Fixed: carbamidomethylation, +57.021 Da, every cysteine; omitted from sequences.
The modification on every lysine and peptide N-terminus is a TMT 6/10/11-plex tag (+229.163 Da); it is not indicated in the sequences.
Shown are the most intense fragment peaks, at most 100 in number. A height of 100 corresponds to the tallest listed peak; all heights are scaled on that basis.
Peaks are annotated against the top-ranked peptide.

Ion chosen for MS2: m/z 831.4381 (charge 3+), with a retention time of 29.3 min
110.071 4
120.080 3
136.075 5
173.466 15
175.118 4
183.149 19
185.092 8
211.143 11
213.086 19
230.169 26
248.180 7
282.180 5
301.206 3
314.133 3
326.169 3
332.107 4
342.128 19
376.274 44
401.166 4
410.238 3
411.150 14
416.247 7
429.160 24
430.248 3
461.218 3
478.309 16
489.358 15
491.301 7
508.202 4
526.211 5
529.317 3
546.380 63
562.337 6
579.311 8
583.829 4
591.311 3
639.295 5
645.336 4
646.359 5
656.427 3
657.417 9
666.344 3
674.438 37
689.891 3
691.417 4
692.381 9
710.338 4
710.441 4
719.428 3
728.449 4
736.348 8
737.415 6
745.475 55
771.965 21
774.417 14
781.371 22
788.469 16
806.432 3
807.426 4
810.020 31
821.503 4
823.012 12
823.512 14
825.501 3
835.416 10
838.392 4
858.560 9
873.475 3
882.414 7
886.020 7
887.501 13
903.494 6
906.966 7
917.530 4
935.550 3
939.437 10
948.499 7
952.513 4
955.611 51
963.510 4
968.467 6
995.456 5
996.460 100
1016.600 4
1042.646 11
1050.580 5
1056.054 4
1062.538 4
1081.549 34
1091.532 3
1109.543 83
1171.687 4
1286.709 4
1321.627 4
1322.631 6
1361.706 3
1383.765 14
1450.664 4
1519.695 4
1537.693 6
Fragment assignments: 376.27 y1 | 489.36 y2 | 546.38 y3 | 674.44 y4 | 745.48 y5 | 858.56 y6 | 955.61 y7 | 478.31 y7++ | 1042.65 y8 | 1171.69 y9 | 1286.71 y10 | 1383.77 y11 | 692.38 y11++ | 416.25 b1 | 579.31 b2 | 666.34 b3 | 781.37 b4 | 882.41 b5 | 939.44 b6 | 996.46 b7 | 1109.54 b8 | 1321.63 b10 | 1450.66 b11 | 1537.69 b12 | 656.43 y4-H2O | 657.42 y4-NH3 | 728.45 y5-NH3 | 948.50 y17-H2O++ | 1091.53 b8-H2O | 1519.70 b12-H2O | 968.47 a7 | 1081.55 a8 | 183.15 internal IP-CO | 185.09 internal SP | 211.14 internal IP | 213.09 internal PD | 282.18 internal PIA | 314.13 internal ESP | 326.17 internal IPD | 332.11 internal DES | 342.13 internal PDE | 410.24 internal PIAQ | 429.16 internal PDES | 526.21 internal PDESP | 639.30 internal PDESPI | 136.08 Imm-Y | 230.17 cleaved tag | 1322.63 b10 isotope
Ranking:
- WYSDTGGIPDESPIAQGLK (99%)
Elemental formula: C107[13C]8H176N24[15N]2O35
Theoretical neutral mass: 2491.3000 Da
Explained intensity: 71%
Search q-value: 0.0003
From protein: Methyltransferase-like protein (CTHT_0004390, G0RZV9)
Taxon: Chaetomium thermophilum
Measured neutral mass: 2491.292 Da

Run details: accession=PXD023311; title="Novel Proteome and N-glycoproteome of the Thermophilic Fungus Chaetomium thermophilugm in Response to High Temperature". This sample is of Thermochaetoides thermophila origin. Sample details: strain: CGMCC 3.17990; material: mycelium; medium: CCM medium; time: 3 days growth; temperature: 30, 50 and 55 °C mixed in one TMT set; fraction: 17. The digest was prepared with trypsin. Spectra from Q Exactive Plus, fragmentation method HCD.